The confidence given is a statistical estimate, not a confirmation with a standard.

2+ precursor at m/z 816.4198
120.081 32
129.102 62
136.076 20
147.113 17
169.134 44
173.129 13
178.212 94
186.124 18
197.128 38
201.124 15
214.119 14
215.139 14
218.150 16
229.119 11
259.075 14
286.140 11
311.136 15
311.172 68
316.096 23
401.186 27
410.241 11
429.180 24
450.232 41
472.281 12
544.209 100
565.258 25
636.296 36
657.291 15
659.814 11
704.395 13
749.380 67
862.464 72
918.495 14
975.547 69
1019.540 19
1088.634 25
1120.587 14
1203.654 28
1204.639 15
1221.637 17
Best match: [-17.0265]-QM[+15.9949]GLDILLLADSTSR
Chance of being right: 99%
Precursor error: +0.9 ppm; Cleavages seen: 10 of 14; Residues whose order the peaks leave open: Q1-M2, S12-R15
What each peak is:
120.081 32 unknown
129.102 62 unknown
136.076 20 unknown
147.113 17 unknown
169.134 44 unknown
173.129 13 unknown
178.212 94 unknown
186.124 18 unknown
197.128 38 unknown
201.124 15 internal-LD-CO
214.119 14 unknown
215.139 14 unknown
218.150 16 unknown
229.119 11 internal-LD
259.075 14 b2
286.140 11 internal-GLD
311.136 15 unknown
311.172 68 unknown
316.096 23 b3
401.186 27 a4
410.241 11 unknown
429.180 24 b4
450.232 41 y4
472.281 12 unknown
544.209 100 b5
565.258 25 y5
636.296 36 y6
657.291 15 b6
659.814 11 unknown
704.395 13 unknown
749.380 67 y7
862.464 72 y8
918.495 14 unknown
975.547 69 y9
1019.540 19 unknown
1088.634 25 y10
1120.587 14 unknown
1203.654 28 y11
1204.639 15 y11 iso1
1221.637 17 unknown

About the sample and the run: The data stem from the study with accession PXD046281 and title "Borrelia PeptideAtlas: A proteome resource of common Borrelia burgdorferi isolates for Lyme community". Derived from Borreliella burgdorferi. Conditions of this sample: run type: fraction series; strain: B31-5A4; extract: total proteome, high pH reversed-phase fractionation; fraction: fraction 6.